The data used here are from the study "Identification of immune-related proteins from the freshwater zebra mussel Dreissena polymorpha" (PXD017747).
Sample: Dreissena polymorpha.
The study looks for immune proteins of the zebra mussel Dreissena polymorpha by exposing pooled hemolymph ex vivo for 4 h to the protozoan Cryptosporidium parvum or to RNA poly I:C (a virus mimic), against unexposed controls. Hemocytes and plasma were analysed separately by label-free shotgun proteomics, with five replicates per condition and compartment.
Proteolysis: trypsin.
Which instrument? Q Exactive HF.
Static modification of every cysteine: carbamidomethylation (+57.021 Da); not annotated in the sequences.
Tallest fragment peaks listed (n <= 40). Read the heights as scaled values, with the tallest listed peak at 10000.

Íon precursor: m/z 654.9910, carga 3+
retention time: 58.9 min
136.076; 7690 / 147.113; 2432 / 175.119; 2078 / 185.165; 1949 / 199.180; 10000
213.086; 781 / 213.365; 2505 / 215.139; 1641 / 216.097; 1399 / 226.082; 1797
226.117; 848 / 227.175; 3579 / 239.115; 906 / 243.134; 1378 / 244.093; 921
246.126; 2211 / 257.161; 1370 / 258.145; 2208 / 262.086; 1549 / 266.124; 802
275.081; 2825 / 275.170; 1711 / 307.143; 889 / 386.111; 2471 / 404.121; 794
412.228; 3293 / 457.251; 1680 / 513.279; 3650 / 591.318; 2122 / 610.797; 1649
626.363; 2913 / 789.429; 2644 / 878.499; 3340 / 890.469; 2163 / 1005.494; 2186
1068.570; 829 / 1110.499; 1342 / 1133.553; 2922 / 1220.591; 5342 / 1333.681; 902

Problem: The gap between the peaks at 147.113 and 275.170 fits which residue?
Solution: Taking the difference yields 128.057, in agreement with glutamine (Q), residue mass 128.059.

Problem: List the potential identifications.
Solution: LLENCLSGADTYLTHQK 0.99

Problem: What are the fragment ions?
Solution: 136.076 (Y immonium), 147.113 (y1), 199.180 (a2), 215.139 (LT internal), 216.097 (SGA internal), 226.082 (EN-H2O internal), 227.175 (b2), 239.115 (TH internal), 243.134 (LE internal), 244.093 (EN internal), 257.161 (y2-H2O), 258.145 (y2-NH3), 266.124 (HQ internal), 275.081 (NC internal), 275.170 (y2), 386.111 (ENC-H2O internal), 404.121 (ENC internal), 412.228 (y3), 513.279 (y4), 610.797 (y11 2+), 626.363 (y5), 789.429 (y6), 890.469 (y7), 1005.494 (y8), 1133.553 (y10), 1220.591 (y11), 1333.681 (y12)

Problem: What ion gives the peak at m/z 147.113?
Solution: The m/z 147.113 peak is y1, meaning the last residue (K), charge 1+.

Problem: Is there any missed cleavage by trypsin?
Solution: No missed cleavages.